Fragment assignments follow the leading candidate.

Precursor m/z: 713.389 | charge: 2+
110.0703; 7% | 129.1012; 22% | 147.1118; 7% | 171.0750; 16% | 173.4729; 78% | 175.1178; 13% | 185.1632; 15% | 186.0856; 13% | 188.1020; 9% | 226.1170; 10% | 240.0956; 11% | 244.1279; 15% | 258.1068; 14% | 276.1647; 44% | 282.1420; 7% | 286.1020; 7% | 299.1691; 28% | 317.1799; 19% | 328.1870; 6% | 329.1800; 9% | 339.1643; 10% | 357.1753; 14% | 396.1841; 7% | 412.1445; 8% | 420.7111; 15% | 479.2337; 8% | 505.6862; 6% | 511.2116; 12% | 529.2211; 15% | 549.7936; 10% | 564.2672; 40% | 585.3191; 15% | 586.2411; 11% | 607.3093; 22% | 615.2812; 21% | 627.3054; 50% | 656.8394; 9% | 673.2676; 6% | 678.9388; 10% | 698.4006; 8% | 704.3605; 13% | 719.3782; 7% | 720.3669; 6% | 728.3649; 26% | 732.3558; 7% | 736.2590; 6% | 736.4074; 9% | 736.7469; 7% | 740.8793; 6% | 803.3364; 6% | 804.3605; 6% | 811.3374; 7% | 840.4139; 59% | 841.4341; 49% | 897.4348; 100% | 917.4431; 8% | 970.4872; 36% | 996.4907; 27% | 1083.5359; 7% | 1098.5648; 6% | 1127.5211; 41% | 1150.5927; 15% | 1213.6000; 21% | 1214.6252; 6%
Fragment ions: 175.1178 -> y1 +R; 276.1647 -> y2 +T; 615.2812 -> y5 +SHD; 728.3649 -> y6 +I; 841.4341 -> y7 +I; 970.4872 -> y8 +E; 1098.5648 -> y9 +K; 549.7936 -> y9^2; 1213.6000 -> y10 +D; 607.3093 -> y10^2; 656.8394 -> y11^2 +V; 328.1870 -> b3 +LVD; 585.3191 -> b5 +KE; 698.4006 -> b6 +I; 1150.5927 -> b10; 185.1632 -> a2; 110.0703 -> imm. H
Proposed sequence: LVDKEIISHDTR (99%)
Monoisotopic mass: 1424.7623 Da
Share of listed intensity explained: 29%
Bonds covered: 9 of 11
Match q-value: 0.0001
Protein: NADH-cytochrome b5 reductase (ROHU_025578, A0A498MRR5)
Organism: Labeo rohita
Residues the ladder does not order: S8-D10

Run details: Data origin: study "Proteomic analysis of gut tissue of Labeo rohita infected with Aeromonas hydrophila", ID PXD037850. This one is from Labeo rohita. Experimental condition: material: intestine tissue; treatment: vehicle (PBS injection); time: 48 hours post infection. Digestion: trypsin. Spectra were acquired by HCD fragmentation; the instrument was Orbitrap Fusion.